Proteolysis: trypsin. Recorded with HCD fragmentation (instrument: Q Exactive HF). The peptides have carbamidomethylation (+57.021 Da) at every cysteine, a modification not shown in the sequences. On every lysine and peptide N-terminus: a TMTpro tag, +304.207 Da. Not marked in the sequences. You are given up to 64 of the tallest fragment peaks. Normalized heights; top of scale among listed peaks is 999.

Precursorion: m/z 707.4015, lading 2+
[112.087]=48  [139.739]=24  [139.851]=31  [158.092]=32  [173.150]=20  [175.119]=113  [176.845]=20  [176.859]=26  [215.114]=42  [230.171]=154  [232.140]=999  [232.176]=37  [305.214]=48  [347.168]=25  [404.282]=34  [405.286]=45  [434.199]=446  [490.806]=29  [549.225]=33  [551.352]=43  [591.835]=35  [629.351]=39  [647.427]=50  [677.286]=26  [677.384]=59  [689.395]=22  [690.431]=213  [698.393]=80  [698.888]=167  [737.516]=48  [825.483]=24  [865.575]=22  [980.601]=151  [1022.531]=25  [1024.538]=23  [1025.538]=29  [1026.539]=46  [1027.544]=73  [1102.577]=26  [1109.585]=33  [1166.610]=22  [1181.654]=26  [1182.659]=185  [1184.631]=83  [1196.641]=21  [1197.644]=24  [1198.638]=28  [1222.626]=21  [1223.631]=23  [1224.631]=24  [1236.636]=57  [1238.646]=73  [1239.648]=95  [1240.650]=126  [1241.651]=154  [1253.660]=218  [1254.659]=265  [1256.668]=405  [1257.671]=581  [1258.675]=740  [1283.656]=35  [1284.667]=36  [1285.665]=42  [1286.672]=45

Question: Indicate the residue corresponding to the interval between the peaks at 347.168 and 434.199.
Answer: Gap 87.031: serine (S), residue mass 87.032.

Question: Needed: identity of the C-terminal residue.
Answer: R (arginine).

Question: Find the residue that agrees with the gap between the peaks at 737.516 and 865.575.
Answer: They sit 128.059 apart, and that matches glutamine (Q) (residue mass 128.059).

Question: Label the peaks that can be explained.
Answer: 112.087 = immonium R-NH3; 158.092 = y1-NH3+; 175.119 = y1+; 215.114 = y2-NH3+; 232.140 = y2+; 305.214 = intact tag; 347.168 = y3+; 434.199 = y4+; 549.225 = y5+; 591.835 = b5++; 677.286 = y6+; 698.393 = parent-H2O++; 698.888 = parent-NH3++; 737.516 = b1+; 865.575 = b2+; 980.601 = b3+; 1182.659 = b5+

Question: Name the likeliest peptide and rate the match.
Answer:
1) KQDSDGR | confident

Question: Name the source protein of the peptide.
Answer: Protein DJ-1 homolog A (DJ1A, Q9FPF0), residues 95 to 101.

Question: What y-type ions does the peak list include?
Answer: y1, y2, y3, y4, y5 and y6.

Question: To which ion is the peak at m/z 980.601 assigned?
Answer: Assignment for m/z 980.601: b3+, i.e. the first 3 residues (KQD), charge 1+.

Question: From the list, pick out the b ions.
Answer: b1, b2, b3 and b5.